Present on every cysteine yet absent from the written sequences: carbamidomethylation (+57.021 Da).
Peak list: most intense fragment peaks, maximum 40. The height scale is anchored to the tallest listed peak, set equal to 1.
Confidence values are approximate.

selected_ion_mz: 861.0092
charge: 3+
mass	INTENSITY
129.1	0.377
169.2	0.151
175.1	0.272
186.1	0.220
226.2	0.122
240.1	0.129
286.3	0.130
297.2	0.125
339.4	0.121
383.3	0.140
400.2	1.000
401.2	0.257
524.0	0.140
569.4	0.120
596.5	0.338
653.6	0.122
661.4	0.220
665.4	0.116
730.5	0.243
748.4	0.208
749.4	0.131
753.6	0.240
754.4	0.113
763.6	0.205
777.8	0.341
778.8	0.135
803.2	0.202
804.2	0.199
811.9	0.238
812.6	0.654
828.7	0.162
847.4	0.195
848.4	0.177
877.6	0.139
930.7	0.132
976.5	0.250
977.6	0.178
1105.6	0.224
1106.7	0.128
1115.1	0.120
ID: REPYDSVEES(+79.97)SESENS(+79.97)PVPQR, probability 35%; else REPYDSVEESSES(+79.97)ENS(+79.97)PVPQR, probability 30%; else REPYDSVEESS(+79.97)ESENS(+79.97)PVPQR, probability 30%
Protein match: Protein piccolo (PCLO, Q9Y6V0)
Location: 1507-1527
Precursor neutral mass: 2580.006 Da
Assignments for the leading candidate:
129.1 a1
175.1 y1
286.3 b2
383.3 b3
400.2 y3
401.2 y3 isotope
596.5 y5
661.4 b5
665.4 y6-H3PO4
748.4 b6
749.4 b6 isotope
763.6 y6
803.2 y13 2+
828.7 p-H3PO4 3+
847.4 b7
877.6 y7
976.5 b8
977.6 b8 isotope
1105.6 b9
1106.7 b9 isotope

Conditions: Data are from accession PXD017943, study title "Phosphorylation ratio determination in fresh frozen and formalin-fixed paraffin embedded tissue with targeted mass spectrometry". Derived from Homo sapiens. The sample: material: fresh frozen brain tissue; clinical group: normal brain. These spectra were measured on Orbitrap Fusion Lumos. Fragments were measured at unit resolution, so match them within 0.5 m/z.